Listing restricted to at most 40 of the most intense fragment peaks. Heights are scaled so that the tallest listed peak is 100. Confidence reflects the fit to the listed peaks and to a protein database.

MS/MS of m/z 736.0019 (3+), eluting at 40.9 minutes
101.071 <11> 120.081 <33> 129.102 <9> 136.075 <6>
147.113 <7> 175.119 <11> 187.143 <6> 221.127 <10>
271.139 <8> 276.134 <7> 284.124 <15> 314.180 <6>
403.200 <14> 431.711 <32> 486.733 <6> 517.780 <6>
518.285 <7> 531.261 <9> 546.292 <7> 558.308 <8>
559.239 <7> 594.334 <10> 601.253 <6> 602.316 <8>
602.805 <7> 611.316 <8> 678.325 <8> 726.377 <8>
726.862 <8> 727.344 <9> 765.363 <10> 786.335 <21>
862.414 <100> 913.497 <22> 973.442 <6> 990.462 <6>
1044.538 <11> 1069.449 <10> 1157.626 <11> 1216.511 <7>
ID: GGDEK(gg)GGAPADFQPSFQGGGGR, 90%
Modified residues: a diglycine remnant of ubiquitin on K5
Monoisotopic mass: 2204.9835 Da
Bond coverage: 10 of 21
Precursor neutral mass: 2204.984 Da
Residues whose order the peaks leave open: G1-K5, G6-A8, P9-D11
Interpreted peaks: y9 at 862.41, imm F at 120.08, y9++ at 431.71, b8 at 786.34, int. PAD at 284.12, y5 at 403.20, y1 at 175.12, imm Q at 101.07, b11 at 1069.45, y8 at 765.36, y6 at 531.26, y7 at 678.33, int. FQ at 276.13, b12 at 1216.51, b5 at 601.25, y10-H2O++ at 486.73, y10-NH3 at 973.44, y10 at 990.46

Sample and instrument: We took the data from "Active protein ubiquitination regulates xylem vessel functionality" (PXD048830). The sample was obtained from Arabidopsis thaliana. Protease for the digest: trypsin. Spectra were recorded on Q Exactive Plus using HCD fragmentation.